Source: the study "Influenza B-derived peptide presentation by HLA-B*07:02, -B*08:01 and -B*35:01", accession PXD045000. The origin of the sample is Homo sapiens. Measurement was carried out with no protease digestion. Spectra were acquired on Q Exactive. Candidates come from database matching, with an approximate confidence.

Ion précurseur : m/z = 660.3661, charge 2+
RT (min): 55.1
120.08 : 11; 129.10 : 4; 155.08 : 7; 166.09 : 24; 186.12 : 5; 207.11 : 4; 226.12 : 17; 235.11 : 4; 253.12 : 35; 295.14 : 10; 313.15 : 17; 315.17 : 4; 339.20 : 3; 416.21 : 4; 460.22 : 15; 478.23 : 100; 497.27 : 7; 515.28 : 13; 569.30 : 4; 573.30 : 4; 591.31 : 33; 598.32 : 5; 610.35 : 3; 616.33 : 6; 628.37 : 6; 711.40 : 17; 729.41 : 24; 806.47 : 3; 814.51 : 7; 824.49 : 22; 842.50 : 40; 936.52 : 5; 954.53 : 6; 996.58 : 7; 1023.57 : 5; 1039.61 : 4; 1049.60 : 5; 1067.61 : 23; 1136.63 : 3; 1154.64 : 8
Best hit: GKETVTILPGASF, probability 0.99
Modifications: none
Molecular formula: C60H98N14O19
Mass error: +3.3 ppm
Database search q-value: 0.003
Source protein: Succinyl-CoA:3-ketoacid coenzyme A transferase 1, mitochondrial (OXCT1, P55809)
Residues: 367-379
Measured neutral mass: 1318.718 Da
Residues whose order the peaks leave open: G1-K2, P9-G10
Matched peaks: y(5) at 478.23 | b(8) at 842.50 | y(2) at 253.12 | y(6) at 591.31 | y(1) at 166.09 | b(7) at 729.41 | b(11) at 1067.61 | b(8)-H2O at 824.49 | int(PGA) at 226.12 | b(7)-H2O at 711.40 | int(PGAS) at 313.15 | y(5)-H2O at 460.22 | b(5) at 515.28 | imm(F) at 120.08 | b(12) at 1154.64 | b(5)-H2O at 497.27 | b(10) at 996.58 | int(PG) at 155.08 | a(8) at 814.51 | b(6) at 616.33 | b(2) at 186.12 | b(6)-H2O at 598.32 | b(11)-H2O at 1049.60 | y(2)-H2O at 235.11 | b(4) at 416.21 | b(3) at 315.17 | y(6)-H2O at 573.30 | b(12)-H2O at 1136.63 | int(LPGA) at 339.20